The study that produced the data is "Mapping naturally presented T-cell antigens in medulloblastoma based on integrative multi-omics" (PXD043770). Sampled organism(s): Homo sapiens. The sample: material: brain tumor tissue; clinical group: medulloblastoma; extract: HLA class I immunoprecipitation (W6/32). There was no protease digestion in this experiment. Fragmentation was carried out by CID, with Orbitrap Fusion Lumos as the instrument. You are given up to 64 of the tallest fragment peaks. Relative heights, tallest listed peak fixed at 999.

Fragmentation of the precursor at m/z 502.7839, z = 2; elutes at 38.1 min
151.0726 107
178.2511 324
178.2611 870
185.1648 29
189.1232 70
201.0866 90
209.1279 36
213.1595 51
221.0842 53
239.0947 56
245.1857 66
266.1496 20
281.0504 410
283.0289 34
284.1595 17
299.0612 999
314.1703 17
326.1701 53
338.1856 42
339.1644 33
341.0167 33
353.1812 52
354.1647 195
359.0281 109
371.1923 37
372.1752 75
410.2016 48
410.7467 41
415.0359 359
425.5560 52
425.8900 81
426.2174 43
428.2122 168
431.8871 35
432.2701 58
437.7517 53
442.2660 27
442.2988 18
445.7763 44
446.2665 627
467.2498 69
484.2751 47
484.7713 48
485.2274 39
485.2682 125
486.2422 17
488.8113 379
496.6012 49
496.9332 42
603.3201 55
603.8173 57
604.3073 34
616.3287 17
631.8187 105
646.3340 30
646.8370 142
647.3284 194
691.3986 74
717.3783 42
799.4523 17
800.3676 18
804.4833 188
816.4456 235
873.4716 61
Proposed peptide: AELKSSTVGL
Chance of being right: 90%
Modifications: none | Calculated mass: 1003.5550 Da | Mass error: -1.7 ppm | Explained intensity: 11% | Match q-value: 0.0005 | Neutral mass: 1003.553 Da
Peak assignments: 189.1232 y2, 201.0866 b2, 314.1703 b3, 442.2660 b4, 616.3287 b6, 691.3986 y7, 717.3783 b7, 804.4833 y8, 816.4456 b8, 873.4716 b9